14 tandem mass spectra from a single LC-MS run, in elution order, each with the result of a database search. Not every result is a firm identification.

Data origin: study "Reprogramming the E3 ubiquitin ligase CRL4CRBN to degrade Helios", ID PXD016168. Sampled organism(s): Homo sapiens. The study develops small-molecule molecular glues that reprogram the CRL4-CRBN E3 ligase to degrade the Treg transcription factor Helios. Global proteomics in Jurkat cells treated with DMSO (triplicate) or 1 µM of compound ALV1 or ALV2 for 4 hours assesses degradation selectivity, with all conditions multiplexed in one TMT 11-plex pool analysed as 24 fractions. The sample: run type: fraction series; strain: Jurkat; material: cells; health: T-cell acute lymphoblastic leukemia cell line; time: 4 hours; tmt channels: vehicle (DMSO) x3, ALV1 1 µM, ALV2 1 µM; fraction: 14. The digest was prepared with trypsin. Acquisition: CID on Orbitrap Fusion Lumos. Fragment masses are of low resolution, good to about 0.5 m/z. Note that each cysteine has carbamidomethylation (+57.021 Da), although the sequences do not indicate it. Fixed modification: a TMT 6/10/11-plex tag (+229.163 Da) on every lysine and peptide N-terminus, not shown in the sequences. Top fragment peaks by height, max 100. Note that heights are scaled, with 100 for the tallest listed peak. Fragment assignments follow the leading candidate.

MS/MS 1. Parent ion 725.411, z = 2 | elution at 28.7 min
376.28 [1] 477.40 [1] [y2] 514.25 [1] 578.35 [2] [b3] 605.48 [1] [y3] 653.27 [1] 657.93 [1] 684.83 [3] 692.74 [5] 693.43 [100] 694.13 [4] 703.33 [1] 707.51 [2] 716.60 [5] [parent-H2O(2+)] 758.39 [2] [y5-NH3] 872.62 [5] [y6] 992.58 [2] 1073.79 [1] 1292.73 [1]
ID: M[Oxidation]NSPGLQTK 90%
Modified residues: oxidation on M1
Protein match: Citron Rho-interacting kinase (CIT, O14578)

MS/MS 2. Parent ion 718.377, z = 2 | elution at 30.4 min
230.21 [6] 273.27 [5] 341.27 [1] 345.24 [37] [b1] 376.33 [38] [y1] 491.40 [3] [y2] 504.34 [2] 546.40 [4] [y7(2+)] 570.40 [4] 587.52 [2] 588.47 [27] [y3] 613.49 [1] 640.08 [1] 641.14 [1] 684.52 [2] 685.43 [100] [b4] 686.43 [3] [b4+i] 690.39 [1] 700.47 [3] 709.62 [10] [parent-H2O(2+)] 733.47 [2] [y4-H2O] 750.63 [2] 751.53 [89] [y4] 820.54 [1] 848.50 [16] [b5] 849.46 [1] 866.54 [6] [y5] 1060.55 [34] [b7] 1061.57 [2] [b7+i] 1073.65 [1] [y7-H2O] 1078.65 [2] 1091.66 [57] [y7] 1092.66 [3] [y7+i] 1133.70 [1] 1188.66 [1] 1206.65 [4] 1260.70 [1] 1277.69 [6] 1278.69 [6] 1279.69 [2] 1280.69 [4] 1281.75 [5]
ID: DPQDYPDK 99%
Modified residues: only the fixed ones
Protein match: DNA polymerase alpha catalytic subunit (POLA1, P09884)

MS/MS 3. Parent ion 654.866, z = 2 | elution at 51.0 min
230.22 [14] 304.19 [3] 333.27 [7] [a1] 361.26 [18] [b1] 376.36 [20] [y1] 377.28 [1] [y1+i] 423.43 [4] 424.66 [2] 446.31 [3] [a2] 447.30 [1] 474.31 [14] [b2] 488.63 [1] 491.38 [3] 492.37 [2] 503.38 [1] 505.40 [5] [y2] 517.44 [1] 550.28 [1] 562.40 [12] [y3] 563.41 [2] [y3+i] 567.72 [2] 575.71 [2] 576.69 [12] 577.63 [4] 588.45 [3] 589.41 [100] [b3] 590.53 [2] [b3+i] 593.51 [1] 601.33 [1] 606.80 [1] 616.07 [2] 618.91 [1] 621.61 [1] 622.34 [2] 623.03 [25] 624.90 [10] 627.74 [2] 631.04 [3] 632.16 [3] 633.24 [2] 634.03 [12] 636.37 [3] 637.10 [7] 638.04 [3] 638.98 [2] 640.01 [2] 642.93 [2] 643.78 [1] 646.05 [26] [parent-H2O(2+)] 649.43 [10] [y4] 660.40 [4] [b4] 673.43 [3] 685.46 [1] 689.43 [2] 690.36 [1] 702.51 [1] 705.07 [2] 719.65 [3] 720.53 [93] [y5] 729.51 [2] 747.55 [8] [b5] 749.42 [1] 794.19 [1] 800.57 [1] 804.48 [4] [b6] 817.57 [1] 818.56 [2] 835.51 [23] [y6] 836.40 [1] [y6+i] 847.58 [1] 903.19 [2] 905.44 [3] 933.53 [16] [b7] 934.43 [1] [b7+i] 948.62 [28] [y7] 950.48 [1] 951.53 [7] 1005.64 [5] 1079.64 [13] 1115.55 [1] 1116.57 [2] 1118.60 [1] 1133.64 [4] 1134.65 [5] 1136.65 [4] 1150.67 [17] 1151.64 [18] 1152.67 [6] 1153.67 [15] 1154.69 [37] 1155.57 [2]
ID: MLDASGEK 99%
Modified residues: only the fixed ones
Protein match: DNA-binding protein Ikaros (IKZF1, Q13422)

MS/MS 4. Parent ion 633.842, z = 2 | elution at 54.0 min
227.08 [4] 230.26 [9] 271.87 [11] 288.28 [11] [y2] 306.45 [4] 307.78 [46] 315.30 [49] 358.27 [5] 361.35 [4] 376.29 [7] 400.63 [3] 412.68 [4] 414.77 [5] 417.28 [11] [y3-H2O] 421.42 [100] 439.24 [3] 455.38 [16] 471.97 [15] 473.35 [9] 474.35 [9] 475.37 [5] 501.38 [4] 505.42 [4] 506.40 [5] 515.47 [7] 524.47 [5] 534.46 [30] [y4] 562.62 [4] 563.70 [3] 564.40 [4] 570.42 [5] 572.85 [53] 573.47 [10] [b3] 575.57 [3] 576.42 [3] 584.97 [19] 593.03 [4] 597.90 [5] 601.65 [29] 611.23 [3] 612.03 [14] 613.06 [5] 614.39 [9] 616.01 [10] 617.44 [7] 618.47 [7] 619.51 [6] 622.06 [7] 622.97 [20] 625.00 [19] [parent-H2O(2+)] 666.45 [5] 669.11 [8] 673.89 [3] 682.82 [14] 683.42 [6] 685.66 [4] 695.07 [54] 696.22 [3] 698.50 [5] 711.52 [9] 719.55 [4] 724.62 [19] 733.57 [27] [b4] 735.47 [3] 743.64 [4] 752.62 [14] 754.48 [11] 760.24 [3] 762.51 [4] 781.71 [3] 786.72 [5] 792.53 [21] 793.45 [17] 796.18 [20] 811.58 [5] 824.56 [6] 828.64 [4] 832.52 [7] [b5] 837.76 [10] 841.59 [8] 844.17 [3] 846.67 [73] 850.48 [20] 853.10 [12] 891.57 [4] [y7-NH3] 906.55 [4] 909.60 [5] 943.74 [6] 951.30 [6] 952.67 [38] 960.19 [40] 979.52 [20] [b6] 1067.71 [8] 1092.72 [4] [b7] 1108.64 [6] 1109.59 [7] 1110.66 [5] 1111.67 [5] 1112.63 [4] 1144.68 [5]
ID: ELTCVM[Oxidation]LR 90%
Modified residues: oxidation on M6
Protein match: WD repeat- and FYVE domain-containing protein 4 (WDFY4, Q6ZS81)

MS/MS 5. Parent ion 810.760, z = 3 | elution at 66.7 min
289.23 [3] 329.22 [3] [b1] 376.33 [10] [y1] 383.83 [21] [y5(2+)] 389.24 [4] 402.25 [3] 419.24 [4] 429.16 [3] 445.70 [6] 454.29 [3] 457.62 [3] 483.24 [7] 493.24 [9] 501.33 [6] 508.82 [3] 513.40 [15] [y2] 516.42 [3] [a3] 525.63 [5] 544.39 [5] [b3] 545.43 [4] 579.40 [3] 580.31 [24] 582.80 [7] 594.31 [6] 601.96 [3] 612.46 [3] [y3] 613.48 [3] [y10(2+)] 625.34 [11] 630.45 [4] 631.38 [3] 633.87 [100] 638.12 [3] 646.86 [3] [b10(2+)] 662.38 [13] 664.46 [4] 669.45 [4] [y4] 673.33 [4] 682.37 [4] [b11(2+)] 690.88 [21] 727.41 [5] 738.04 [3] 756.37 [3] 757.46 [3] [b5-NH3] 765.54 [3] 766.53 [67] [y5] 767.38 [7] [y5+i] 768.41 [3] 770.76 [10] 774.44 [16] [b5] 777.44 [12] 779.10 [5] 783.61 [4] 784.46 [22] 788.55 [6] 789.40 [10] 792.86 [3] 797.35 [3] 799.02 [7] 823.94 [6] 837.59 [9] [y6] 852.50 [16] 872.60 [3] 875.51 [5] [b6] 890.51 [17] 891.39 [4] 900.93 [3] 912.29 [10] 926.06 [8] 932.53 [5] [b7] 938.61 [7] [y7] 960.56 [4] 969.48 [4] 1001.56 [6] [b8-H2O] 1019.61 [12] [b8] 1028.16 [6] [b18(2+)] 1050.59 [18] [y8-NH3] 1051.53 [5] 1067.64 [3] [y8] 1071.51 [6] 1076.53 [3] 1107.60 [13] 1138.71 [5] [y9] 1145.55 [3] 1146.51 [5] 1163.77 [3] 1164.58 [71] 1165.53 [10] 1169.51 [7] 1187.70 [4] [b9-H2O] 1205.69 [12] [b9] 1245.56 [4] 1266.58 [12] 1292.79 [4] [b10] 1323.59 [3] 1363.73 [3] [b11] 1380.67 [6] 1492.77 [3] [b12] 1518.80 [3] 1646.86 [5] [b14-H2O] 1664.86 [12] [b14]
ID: VSQTETGSWSAETAPGVHK 99%
Modified residues: only the fixed ones
Protein match: SH2 domain-containing protein 1A (SH2D1A, O60880)

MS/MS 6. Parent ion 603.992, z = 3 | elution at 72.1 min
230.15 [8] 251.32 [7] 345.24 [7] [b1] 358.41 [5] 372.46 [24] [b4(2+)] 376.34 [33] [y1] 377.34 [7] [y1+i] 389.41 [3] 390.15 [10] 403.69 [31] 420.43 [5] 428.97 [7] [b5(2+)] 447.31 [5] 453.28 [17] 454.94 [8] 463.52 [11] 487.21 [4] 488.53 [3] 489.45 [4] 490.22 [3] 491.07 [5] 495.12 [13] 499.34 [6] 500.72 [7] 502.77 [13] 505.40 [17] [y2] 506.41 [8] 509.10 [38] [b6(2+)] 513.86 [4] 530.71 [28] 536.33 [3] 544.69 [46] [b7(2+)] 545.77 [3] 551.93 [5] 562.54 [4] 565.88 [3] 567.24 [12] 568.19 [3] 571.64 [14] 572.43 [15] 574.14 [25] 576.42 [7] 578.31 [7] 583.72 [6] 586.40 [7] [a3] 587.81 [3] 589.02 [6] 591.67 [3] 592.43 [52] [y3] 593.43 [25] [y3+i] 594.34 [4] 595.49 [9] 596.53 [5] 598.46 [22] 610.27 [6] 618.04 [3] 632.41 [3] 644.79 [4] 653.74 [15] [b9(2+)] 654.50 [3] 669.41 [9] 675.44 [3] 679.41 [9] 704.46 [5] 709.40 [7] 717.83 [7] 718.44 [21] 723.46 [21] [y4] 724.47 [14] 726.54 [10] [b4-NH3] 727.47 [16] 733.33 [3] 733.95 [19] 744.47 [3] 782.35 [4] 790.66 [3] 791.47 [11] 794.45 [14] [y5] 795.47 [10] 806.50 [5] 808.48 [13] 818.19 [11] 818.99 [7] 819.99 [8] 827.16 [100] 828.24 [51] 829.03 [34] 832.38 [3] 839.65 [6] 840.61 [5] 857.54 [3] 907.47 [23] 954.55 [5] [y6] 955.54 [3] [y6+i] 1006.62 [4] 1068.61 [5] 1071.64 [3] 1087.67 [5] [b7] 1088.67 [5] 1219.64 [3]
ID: DRIELCAMSEK 99%
Modified residues: only the fixed ones
Protein match: SWI/SNF-related matrix-associated actin-dependent regulator of chromatin subfamily A containing DEAD/H box 1 (SMARCAD1, Q9H4L7)

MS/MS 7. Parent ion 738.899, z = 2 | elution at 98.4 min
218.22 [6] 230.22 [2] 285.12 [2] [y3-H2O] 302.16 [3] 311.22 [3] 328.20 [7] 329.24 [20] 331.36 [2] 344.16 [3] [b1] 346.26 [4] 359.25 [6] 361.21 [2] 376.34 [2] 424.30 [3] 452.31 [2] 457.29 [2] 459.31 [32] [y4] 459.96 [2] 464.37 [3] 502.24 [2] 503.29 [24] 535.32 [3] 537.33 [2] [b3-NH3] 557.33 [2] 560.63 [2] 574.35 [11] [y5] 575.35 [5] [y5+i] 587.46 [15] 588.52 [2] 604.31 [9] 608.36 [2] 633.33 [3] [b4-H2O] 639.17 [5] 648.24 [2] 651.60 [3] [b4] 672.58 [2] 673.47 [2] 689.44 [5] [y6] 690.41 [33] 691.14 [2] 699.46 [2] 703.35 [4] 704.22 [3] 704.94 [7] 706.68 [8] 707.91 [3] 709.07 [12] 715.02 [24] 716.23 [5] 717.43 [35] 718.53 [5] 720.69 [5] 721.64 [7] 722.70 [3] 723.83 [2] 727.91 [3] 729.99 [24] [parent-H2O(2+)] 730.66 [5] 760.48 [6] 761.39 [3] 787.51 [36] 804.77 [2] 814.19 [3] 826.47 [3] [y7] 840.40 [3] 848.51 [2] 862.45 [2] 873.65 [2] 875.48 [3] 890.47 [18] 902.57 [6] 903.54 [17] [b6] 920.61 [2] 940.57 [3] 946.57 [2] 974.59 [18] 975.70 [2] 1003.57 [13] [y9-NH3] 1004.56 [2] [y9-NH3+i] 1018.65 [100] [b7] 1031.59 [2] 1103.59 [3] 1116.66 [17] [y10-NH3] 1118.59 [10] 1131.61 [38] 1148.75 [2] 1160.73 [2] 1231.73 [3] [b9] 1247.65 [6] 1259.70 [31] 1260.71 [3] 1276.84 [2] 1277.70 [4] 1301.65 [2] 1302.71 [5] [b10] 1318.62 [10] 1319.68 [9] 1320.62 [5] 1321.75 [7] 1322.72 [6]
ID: NIPPHDDRGAR 99%
Modified residues: only the fixed ones
Protein match: Rapamycin-insensitive companion of mTOR (RICTOR, Q6R327)

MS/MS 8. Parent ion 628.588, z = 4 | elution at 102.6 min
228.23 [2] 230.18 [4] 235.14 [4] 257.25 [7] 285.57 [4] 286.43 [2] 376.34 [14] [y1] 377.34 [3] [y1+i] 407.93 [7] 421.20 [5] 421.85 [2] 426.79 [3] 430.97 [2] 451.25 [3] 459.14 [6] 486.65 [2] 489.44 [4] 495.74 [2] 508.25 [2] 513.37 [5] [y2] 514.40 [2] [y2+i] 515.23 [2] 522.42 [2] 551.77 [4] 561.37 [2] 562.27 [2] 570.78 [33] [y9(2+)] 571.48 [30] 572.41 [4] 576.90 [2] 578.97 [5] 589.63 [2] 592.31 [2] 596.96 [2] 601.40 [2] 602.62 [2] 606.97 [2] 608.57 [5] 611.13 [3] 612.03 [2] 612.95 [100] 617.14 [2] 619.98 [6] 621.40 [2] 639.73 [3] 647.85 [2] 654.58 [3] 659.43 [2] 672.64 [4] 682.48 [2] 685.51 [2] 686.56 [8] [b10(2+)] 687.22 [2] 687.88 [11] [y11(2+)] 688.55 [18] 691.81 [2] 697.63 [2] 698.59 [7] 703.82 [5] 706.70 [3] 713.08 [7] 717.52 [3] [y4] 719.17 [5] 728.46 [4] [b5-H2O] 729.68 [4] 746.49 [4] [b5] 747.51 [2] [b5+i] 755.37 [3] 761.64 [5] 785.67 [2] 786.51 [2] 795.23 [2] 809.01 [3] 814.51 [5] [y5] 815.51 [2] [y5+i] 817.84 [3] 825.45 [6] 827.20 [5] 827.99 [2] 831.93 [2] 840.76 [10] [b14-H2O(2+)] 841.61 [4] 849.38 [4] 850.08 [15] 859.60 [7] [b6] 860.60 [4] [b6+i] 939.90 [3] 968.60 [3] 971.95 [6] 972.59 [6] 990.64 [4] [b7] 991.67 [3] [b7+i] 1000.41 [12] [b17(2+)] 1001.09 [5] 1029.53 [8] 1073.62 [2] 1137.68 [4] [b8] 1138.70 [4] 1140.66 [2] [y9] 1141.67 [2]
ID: QTLSSIMM[Oxidation]PHPASAPFGHK 95%
Modified residues: oxidation on M8
Protein match: Mediator of RNA polymerase II transcription subunit 17 (MED17, Q9NVC6)

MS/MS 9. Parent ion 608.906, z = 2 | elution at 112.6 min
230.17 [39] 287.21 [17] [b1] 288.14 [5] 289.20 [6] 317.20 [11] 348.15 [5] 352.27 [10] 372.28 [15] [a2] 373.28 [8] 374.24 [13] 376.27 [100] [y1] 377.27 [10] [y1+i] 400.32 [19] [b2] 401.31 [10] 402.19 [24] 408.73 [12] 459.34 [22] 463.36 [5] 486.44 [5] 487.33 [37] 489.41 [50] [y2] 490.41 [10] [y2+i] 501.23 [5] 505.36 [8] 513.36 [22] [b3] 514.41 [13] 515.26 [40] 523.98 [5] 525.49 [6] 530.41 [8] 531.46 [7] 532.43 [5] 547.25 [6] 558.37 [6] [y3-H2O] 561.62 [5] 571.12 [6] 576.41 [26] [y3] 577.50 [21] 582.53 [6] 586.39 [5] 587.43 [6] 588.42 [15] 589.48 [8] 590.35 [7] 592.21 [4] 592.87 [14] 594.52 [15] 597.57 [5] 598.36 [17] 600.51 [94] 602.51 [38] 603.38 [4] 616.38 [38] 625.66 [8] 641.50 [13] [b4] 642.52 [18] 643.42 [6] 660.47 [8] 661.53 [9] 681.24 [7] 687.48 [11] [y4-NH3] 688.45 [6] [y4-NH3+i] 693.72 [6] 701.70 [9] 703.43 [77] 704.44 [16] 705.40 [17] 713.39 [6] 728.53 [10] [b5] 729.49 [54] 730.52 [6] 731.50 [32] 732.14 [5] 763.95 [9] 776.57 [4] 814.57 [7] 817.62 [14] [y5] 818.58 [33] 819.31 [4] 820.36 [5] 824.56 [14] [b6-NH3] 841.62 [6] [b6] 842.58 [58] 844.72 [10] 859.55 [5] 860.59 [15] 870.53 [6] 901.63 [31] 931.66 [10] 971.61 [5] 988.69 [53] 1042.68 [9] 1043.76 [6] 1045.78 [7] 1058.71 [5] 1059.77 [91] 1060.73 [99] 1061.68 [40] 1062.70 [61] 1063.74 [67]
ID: GILQSLK 85% / GLIQSIK 10%
Modified residues: only the fixed ones

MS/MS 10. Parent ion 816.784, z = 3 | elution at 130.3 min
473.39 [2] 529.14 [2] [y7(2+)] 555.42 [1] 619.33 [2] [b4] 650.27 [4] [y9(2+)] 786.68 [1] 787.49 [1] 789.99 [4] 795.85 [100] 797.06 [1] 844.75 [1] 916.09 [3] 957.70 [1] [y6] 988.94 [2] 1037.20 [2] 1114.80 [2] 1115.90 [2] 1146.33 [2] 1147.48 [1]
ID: M[Oxidation]GGQPAFTDLEVITNRPK 90%
Modified residues: oxidation on M1
Protein match: A-kinase anchor protein 9 (AKAP9, Q99996)

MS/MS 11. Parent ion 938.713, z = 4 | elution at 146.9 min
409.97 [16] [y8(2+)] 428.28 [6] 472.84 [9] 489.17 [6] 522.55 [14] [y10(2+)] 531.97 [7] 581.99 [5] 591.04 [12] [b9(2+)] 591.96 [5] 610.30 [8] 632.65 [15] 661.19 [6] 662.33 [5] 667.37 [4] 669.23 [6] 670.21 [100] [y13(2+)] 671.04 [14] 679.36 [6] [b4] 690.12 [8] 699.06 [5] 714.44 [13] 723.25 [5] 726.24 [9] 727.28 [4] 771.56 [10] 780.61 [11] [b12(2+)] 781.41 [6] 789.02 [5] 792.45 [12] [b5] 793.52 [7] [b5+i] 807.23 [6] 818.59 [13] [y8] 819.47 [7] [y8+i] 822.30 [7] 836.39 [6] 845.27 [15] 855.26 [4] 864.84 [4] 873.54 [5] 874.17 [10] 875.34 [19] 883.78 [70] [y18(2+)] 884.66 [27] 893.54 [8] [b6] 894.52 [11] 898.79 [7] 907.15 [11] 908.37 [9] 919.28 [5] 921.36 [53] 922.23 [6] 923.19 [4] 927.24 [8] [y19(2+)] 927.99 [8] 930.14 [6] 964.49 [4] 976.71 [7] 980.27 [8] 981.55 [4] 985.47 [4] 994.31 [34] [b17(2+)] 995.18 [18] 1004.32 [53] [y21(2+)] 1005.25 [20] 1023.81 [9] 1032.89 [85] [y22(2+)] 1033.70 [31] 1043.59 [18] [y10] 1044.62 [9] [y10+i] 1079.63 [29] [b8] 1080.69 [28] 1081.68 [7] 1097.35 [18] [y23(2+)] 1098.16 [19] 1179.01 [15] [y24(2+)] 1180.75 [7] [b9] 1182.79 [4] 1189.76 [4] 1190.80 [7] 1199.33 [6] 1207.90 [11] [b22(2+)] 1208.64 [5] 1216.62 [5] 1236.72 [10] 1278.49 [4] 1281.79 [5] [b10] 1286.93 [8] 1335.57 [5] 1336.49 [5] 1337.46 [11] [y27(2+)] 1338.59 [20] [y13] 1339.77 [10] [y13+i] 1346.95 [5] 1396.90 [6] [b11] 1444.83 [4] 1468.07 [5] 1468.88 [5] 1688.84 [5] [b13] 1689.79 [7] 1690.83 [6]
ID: SSFQITSVTTDYEGPGSPGASDPPTPQPPTGPPPR 99%
Modified residues: only the fixed ones
Protein match: TSC22 domain family protein 4 (TSC22D4, Q9Y3Q8)

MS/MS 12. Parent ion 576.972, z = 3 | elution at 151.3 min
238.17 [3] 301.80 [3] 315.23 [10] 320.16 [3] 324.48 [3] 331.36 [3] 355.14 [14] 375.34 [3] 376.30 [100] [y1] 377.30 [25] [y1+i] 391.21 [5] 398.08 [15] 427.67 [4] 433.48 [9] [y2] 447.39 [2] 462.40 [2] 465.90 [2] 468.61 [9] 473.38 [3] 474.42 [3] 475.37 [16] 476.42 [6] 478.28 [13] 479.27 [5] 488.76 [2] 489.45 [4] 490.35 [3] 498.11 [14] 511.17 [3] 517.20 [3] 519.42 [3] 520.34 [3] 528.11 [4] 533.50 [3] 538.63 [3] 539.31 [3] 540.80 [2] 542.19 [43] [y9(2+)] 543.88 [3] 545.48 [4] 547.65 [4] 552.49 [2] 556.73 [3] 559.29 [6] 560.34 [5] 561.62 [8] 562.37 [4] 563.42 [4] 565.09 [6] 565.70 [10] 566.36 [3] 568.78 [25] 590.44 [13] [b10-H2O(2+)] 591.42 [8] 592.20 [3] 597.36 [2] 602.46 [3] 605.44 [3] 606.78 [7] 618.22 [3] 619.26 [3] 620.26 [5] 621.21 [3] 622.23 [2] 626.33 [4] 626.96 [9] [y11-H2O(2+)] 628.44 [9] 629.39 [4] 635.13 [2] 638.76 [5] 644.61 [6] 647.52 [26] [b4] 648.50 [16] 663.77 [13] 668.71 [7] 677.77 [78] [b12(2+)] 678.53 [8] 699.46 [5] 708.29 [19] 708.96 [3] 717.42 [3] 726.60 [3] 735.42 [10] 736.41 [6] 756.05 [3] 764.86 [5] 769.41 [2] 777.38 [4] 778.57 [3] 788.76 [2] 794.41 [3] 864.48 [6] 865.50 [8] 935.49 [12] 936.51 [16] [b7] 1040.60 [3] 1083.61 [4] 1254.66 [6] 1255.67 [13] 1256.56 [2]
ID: DNTSTMGGFGVGK 50% / LCSFQEEMVK 10%

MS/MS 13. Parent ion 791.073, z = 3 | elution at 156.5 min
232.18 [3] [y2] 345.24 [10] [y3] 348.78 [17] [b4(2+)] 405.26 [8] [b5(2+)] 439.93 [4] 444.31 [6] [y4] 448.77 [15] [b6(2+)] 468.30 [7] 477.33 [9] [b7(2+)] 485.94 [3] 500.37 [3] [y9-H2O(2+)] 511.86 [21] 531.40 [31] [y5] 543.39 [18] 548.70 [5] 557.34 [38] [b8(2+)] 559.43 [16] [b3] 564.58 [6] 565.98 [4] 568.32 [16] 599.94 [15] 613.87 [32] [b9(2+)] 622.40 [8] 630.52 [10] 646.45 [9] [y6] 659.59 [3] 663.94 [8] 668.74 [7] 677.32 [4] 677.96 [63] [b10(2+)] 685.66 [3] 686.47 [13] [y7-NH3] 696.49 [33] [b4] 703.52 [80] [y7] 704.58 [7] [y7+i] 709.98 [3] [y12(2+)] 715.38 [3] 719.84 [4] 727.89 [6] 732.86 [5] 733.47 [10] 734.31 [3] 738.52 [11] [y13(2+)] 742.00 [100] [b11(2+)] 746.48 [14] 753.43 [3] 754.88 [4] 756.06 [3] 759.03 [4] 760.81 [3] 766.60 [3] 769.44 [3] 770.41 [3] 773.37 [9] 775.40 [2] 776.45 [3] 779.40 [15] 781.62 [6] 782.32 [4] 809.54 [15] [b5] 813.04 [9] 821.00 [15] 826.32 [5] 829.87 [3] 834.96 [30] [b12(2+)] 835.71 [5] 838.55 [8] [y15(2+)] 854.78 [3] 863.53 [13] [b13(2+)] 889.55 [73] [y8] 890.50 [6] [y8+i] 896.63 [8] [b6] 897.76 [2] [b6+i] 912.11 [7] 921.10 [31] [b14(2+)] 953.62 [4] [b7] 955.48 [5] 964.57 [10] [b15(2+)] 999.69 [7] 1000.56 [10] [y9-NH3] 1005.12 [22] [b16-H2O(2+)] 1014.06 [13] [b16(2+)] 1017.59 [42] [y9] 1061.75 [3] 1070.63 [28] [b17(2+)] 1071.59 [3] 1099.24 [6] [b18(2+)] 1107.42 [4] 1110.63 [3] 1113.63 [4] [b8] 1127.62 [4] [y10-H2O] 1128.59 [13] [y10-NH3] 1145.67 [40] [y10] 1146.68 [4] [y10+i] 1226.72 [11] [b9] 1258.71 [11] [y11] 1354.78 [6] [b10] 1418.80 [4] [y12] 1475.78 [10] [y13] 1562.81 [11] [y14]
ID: VTEHLSGCIQQWGDSVLGR 99%
Modified residues: only the fixed ones
Protein match: Integrator complex subunit 1 (INTS1, Q8N201)

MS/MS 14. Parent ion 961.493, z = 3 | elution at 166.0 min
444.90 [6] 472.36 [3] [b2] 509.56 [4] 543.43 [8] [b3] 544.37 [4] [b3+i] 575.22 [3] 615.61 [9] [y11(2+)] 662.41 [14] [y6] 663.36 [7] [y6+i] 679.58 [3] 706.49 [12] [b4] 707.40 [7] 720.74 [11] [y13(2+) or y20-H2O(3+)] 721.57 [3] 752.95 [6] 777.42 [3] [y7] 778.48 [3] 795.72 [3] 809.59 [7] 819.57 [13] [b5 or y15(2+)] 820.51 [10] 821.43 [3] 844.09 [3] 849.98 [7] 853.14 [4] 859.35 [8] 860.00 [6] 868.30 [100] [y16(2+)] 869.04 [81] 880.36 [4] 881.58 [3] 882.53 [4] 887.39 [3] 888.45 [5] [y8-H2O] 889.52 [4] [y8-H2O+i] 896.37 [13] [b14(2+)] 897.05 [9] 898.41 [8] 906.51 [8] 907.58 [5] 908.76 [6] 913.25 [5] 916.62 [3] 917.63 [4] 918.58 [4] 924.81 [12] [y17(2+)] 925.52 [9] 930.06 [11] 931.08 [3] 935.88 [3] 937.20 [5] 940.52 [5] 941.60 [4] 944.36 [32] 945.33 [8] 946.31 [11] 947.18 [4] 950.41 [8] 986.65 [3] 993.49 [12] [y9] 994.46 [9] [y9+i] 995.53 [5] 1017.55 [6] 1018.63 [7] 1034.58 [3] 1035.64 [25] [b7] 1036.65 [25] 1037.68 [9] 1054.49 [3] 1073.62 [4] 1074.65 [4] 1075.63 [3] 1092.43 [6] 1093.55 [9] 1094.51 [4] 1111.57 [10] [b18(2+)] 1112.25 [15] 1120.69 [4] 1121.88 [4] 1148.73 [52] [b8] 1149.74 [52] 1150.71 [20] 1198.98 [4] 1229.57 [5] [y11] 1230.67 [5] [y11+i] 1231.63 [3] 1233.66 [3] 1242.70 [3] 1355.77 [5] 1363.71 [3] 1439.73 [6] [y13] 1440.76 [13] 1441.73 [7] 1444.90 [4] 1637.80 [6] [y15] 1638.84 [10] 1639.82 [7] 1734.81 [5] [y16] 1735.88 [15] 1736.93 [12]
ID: ELAYLSELPPTPLHVSEDSSSPER 99%
Modified residues: only the fixed ones
Protein match: NAD-dependent protein deacetylase sirtuin-1 (SIRT1, Q96EB6)